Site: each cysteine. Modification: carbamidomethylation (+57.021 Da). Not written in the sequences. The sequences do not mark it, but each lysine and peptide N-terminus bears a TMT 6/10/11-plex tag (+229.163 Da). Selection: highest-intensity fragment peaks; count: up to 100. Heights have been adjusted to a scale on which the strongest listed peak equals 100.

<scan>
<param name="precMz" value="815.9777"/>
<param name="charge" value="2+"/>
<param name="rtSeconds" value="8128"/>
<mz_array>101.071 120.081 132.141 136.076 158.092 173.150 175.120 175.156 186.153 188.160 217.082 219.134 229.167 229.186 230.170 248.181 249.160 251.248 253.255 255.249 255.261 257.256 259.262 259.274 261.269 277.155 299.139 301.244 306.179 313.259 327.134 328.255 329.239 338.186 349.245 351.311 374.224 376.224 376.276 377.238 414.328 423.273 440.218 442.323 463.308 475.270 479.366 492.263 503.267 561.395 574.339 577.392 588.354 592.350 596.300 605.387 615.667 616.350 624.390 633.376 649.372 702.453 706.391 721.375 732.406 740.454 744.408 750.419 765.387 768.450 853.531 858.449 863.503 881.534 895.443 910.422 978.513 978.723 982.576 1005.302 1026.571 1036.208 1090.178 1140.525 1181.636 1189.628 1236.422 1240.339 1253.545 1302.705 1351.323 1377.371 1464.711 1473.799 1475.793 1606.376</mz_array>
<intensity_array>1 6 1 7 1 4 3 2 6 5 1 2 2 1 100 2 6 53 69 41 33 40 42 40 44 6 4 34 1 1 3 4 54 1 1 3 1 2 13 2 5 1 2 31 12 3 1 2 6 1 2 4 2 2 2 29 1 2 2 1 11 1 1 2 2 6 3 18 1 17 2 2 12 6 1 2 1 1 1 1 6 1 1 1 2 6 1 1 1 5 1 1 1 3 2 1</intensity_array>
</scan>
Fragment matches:
136.076 Imm-Y
230.170 intact tag
301.244 a1
329.239 b1
376.276 y1
414.328 a2
440.218 IYY internal
442.323 b2
463.308 y2
574.339 y3-H2O
577.392 a3
592.350 y3
605.387 b3
649.372 y4
732.406 y5-H2O
740.454 a4
750.419 y5
768.450 b4
863.503 y6
881.534 b5
982.576 b6
1026.571 y7
1189.628 y8
1302.705 y9
Interpretation: VIYYITGESK
Reliability: 99%
Molecular formula: C71[13C]8H125N13[15N]2O21
Bonds covered: 9 of 9
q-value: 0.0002
Precursor neutral mass: 1629.941 Da
Order not shown by the fragments: none

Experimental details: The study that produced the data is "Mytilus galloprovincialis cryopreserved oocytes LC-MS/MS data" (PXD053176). The biological material was derived from Mytilus galloprovincialis. Protein digestion was performed with trypsin. Spectrometer: LTQ Orbitrap Elite.